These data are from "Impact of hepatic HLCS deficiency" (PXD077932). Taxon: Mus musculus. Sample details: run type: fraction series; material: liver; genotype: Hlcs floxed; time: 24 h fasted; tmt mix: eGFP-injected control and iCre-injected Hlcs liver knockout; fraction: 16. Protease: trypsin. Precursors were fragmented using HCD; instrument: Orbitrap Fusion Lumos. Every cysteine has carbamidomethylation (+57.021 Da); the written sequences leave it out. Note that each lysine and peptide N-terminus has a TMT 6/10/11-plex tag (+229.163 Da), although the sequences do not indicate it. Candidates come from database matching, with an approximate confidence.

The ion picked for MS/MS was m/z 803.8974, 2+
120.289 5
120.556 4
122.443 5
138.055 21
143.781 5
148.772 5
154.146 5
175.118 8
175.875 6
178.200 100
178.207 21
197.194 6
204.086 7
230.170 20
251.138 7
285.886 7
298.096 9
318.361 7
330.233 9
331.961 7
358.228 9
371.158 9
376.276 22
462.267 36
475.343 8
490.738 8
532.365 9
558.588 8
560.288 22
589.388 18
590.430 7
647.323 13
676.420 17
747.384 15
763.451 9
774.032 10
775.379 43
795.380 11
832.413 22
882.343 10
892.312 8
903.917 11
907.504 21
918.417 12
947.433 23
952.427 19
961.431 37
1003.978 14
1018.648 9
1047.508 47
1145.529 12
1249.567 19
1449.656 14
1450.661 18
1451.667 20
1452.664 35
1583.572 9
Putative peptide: QSDSQPASDSLSR
Estimated confidence: 99%
Other possibilities: none found
Modified residues: only the fixed ones | Precursor mass error: +0.3 ppm | Cleavages seen: 6 of 12 | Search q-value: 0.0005 | Organism: Mus musculus
Identified fragments:
- 1047.508: y10
- 775.379: b5
- 462.267: y4
- 560.288: b3
- 832.413: y8
- 230.170: intact tag
- 1249.567: y12
- 747.384: a5
- 647.323: b4
- 1145.529: b9
- 795.380: prec-NH3²⁺
- 330.233: a1
- 371.158: int(PASD)
- 358.228: b1
- 175.118: y1